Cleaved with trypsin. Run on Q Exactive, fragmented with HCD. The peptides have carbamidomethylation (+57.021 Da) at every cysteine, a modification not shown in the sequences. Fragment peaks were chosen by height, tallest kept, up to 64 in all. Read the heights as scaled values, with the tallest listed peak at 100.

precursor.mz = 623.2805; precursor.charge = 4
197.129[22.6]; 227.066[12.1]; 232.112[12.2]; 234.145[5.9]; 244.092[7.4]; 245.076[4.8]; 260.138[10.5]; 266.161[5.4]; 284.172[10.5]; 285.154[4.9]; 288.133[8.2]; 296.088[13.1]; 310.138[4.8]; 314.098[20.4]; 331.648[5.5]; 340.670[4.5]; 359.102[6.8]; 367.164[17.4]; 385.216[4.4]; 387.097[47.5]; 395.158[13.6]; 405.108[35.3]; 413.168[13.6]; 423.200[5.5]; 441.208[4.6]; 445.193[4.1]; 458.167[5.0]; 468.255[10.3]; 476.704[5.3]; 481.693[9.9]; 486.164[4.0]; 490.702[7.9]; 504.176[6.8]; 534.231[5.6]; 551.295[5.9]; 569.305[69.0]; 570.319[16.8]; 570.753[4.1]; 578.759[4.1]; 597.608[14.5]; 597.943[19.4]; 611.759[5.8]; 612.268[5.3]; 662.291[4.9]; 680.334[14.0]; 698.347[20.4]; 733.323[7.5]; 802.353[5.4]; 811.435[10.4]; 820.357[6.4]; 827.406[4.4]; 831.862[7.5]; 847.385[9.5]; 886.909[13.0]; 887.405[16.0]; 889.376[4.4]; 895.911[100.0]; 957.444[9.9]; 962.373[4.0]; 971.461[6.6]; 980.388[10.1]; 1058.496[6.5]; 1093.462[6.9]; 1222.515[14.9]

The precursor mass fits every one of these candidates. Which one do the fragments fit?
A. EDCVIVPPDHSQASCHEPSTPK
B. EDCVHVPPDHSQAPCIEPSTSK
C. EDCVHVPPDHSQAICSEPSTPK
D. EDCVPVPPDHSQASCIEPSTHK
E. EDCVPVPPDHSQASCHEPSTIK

It is D, EDCVPVPPDHSQASCIEPSTHK.

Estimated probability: 0.99
Labelled peaks: y2 = 284.172; y3 = 385.216; y5 = 569.305; y5^2 = 285.154; y6 = 698.347; y7 = 811.435; y8 = 971.461; y9 = 1058.496; y15^2 = 847.385; y16^2 = 895.911; y16^3 = 597.608; b2 = 245.076; b3 = 405.108; b4 = 504.176; y2-H2O = 266.161; y5-H2O = 551.295; y6-H2O = 680.334; y6-H2O^2 = 340.670; y16-H2O^2 = 886.909; y16-NH3^2 = 887.405; b2-H2O = 227.066; b3-H2O = 387.097; b4-H2O = 486.164; int. VP = 197.129; int. PPD = 310.138; int. PSTH = 423.200; int. PPDHS = 534.231; int. PPDHSQ = 662.291; y16^3 13C = 597.943